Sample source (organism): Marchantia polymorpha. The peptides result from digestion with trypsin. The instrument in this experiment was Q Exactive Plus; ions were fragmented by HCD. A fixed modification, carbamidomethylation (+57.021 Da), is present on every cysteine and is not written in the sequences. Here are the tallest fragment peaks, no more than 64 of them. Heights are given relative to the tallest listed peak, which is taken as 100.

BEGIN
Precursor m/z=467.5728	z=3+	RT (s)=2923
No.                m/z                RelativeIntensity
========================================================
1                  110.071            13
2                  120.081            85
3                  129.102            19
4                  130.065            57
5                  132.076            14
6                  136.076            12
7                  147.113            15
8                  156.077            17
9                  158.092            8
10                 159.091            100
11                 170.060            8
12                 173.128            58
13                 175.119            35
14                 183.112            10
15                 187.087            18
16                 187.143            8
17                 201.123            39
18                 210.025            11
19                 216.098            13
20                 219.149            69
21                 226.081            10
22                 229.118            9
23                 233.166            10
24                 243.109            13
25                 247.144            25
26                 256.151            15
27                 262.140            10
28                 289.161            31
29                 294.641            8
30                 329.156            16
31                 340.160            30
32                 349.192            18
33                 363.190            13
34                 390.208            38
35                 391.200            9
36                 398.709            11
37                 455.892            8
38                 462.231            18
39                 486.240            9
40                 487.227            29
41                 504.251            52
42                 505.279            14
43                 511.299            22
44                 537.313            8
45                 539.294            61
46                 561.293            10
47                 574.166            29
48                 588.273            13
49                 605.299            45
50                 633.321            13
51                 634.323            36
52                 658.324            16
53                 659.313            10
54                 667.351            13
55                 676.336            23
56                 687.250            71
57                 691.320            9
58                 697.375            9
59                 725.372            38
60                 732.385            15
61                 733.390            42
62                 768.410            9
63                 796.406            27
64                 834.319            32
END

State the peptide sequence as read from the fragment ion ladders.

The precursor's neutral mass is 1399.697 Da, given m/z 467.5728 and charge 3+.

Series: y; read from: C-terminus; start: water plus a proton (19.018):
y1 175.119: +156.101 = R
y(n) 289.161: +114.042 = a gap consistent with N, or G + G
y(n) 390.208: +101.047 = T
y(n) 504.251: +114.043 = N
y(n) 605.299: +101.048 = T
y(n) 676.336: +71.037 = A
Remaining mass between the last y ion and MH+: 724.37 = a stretch that the mass alone does not identify

b fragments, read from the N-terminus, starting with one proton (1.007):
b(n) 329.156: +328.149 = a stretch that the mass alone does not identify
b(n) 539.294: +210.138 = possibly L/I + P
b(n) 725.372: +186.078 = W
b(n) 796.406: +71.034 = A

Together the steps give (328.149 Da)(210.138 Da)WATNT(114.042 Da)R, with each open stretch written as its mass.

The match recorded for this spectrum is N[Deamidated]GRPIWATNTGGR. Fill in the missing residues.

N[Deamidated]GR weighs 328.150, for the gap of 328.149.
PI weighs 210.137, for the gap of 210.138.
GG weighs 114.043, for the gap of 114.042.
Calculated mass 1399.696 Da; observed 1399.697 Da.

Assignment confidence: 95%
Fragment assignments: 175.119 [y1]; 289.161 [y3]; 390.208 [y4]; 504.251 [y5]; 605.299 [y6]; 676.336 [y7]; 329.156 [b3]; 539.294 [b5]; 725.372 [b6]; 363.190 [b6^2]; 796.406 [b7]; 398.709 [b7^2]; 158.092 [y1-NH3]; 486.240 [y5-H2O]; 487.227 [y5-NH3]; 588.273 [y6-NH3]; 294.641 [y6-NH3^2]; 658.324 [y7-H2O]; 659.313 [y7-NH3]; 156.077 [b3-H2O^2]; 511.299 [a5]; 697.375 [a6]; 768.410 [a7]; 216.098 [TGG internal]; 159.091 [imm(W)]